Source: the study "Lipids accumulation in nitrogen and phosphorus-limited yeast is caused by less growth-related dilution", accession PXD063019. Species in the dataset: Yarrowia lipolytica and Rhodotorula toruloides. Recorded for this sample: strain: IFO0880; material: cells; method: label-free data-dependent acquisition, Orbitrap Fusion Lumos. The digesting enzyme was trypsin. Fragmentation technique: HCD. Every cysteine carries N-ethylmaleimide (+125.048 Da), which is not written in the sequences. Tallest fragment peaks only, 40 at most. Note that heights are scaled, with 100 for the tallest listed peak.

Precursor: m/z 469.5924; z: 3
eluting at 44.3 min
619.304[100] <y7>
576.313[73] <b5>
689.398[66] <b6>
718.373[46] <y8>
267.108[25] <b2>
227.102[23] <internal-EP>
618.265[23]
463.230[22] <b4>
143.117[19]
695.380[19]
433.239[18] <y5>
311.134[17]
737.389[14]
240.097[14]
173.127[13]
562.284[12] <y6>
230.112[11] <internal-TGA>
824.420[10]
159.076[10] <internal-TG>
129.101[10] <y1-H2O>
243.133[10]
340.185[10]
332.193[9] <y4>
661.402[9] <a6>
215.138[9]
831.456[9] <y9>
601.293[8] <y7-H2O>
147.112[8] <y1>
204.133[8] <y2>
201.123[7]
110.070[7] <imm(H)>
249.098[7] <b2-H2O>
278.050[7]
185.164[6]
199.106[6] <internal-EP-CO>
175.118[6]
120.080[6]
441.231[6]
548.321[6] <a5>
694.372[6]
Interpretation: HEPVLLVGETGAGK
ID confidence: 0.99
PTMs: none; Calculated mass: 1405.7565 Da; Neutral mass: 1405.755 Da; Residues the ladder does not order: H1-E2, P3-V4, G11-A12